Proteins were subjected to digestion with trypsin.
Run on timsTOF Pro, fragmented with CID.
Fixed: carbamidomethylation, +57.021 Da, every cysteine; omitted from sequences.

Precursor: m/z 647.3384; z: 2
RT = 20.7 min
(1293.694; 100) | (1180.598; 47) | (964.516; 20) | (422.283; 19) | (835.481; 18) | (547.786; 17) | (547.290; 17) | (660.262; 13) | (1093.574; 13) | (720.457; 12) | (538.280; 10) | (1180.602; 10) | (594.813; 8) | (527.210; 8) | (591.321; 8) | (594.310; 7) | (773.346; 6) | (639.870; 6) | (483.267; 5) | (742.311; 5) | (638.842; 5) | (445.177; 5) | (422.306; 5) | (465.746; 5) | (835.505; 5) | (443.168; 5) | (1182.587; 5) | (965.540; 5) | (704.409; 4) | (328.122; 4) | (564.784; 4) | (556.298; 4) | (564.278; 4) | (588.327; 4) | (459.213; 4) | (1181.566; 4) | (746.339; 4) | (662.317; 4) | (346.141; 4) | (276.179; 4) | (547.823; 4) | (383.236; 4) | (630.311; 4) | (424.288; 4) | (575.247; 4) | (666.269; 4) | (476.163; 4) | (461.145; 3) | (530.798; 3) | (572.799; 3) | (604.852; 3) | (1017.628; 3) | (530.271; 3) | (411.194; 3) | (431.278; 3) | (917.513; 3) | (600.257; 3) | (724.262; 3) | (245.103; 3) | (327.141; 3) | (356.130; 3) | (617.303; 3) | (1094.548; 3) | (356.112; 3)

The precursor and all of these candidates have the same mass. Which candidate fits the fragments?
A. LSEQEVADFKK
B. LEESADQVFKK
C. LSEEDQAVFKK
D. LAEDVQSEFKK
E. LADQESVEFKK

Pick C, LSEEDQAVFKK. Ion types: b and y; matched: 5 for A, 5 for B, 8 for C, 2 for D and 2 for E.

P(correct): 0.99
Fragment annotation: {"1293.694": "precursor", "1180.598": "y10", "964.516": "y8", "422.283": "y3", "835.481": "y7", "547.290": "y9(2+)", "1093.574": "y9", "720.457": "y6", "538.280": "y9-H2O(2+)", "773.346": "b7", "638.842": "precursor-NH3(2+)", "459.213": "b4"}